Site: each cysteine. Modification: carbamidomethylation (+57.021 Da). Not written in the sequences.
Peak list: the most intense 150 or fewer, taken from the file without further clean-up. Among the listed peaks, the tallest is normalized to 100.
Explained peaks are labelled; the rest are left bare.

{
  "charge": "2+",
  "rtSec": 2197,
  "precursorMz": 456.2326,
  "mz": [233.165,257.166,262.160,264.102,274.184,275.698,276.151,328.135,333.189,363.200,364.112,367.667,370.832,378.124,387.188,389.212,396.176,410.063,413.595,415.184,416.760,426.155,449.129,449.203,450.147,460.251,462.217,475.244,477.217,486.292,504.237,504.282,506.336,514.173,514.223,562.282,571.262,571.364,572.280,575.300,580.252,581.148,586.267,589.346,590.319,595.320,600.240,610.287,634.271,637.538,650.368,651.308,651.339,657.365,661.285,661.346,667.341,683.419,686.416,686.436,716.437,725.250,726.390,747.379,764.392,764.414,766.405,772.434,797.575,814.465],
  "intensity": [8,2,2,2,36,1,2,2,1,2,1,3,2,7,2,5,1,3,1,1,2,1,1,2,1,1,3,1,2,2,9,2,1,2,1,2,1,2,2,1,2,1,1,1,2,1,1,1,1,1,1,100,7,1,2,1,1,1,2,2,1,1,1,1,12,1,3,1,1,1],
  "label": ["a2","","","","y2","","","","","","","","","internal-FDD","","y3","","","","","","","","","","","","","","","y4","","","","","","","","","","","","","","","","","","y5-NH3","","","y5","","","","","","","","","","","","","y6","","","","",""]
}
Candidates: {"FIFDDVR": "99%"}
PTMs: none | Theoretical neutral mass: 910.4549 Da | Backbone bonds with an ion: 5 of 6 | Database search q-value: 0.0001 | Protein: Glutamine synthetase (glnA, A0A0H3C9D7) | Neutral mass: 910.451 Da | Peptide ends: one end was not made by the enzyme | Order taken from the database: V6-R7

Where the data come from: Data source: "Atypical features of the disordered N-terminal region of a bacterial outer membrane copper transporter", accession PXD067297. The sample originates from Caulobacter vibrioides NA1000. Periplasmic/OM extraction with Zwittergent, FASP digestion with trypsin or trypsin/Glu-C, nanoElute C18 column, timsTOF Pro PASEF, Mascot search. Conditions of this sample: strain: NA1000; medium: PYE. Peptides were generated by digestion with trypsin. Tandem mass spectra were obtained on timsTOF Pro.